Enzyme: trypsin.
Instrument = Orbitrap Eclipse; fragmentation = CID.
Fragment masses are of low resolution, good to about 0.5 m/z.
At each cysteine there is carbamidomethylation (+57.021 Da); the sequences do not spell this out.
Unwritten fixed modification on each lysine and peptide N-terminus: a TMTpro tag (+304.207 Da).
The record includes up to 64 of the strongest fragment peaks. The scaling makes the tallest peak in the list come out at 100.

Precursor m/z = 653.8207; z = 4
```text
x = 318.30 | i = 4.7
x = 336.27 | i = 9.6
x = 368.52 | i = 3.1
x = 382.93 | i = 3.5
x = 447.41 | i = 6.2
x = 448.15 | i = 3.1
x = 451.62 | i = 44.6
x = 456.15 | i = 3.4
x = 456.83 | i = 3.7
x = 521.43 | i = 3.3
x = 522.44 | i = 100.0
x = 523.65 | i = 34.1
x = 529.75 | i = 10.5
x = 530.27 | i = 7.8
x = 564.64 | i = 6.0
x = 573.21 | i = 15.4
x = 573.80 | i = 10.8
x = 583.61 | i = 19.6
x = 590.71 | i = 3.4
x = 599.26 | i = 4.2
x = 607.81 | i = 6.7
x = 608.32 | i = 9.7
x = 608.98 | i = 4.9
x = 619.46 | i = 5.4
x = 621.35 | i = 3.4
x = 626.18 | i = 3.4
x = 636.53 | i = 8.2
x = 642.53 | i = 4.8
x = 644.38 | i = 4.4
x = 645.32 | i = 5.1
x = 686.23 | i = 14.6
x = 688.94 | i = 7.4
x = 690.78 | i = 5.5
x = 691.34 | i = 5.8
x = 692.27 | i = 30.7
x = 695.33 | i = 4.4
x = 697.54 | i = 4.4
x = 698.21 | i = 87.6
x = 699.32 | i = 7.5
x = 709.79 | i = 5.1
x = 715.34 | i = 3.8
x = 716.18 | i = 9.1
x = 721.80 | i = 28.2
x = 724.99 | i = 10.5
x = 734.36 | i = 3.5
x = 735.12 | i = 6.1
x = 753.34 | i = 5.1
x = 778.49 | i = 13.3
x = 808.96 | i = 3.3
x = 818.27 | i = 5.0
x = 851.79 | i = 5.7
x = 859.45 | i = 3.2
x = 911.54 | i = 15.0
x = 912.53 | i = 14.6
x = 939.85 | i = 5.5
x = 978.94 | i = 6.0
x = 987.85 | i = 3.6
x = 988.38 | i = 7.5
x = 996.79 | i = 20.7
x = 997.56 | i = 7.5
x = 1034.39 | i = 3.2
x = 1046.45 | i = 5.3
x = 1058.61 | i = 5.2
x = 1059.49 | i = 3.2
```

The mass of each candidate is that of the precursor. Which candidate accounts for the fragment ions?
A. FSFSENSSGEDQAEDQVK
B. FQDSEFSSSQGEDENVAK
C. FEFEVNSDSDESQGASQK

The answer is B, FQDSEFSSSQGEDENVAK. b and y ion matches: 2 for A, 12 for B and 1 for C.

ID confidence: 99%
Fragment assignments: 451.62 y1, 522.44 y2, 583.61 y8²⁺, 695.33 b3, 911.54 b5, 996.79 b15²⁺, 1058.61 b6, 1059.49 b6 13C